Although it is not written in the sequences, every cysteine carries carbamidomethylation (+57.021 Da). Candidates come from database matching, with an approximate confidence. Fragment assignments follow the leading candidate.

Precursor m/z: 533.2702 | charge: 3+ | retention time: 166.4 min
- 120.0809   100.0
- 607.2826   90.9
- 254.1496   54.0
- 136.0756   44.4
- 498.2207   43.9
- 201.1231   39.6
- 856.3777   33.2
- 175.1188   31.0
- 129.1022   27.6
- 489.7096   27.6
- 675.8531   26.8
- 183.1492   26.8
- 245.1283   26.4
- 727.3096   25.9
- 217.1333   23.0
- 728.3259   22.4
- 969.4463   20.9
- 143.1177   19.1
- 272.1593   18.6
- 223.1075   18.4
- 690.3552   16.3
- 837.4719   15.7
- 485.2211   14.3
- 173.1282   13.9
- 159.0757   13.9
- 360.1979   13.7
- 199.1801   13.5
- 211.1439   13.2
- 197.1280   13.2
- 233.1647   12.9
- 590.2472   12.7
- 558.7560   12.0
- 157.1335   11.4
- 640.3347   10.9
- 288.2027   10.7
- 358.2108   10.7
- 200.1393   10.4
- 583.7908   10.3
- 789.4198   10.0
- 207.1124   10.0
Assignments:
- 175.1188: y(1) +R
- 360.1979: y(3) +AN
- 590.2472: y(5) +DD
- 727.3096: y(6) +H
- 485.2211: y(8)++ +LE
- 558.7560: y(9)++ +F
- 607.2826: y(10)++ +P
- 159.0757: b(2) +AS
- 272.1593: b(3) +L
- 254.1496: b(3)-H2O
- 173.1282: internal SL-CO
- 183.1492: internal IP-CO
- 201.1231: internal SL
- 211.1439: internal IP
- 217.1333: internal PF-CO
- 245.1283: internal PF
- 358.2108: internal IPF
- 120.0809: immonium F
Call: ASLIPFLEHDDANR
Est. probability: 0.99
Calculated mass: 1596.7896 Da | Error: -0.5 ppm | Matched intensity: 56% | Backbone bonds with an ion: 9 of 13 | Specificity: one end was not made by the enzyme | Order taken from the database: A1-S2, L7-E8, A12-N13

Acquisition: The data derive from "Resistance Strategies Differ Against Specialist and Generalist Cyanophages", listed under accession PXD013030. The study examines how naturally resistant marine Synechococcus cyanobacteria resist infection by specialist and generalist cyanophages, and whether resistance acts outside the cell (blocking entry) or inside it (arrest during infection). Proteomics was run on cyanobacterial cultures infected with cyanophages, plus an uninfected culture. Protease: trypsin. Instrument: Q Exactive (fragmentation by HCD).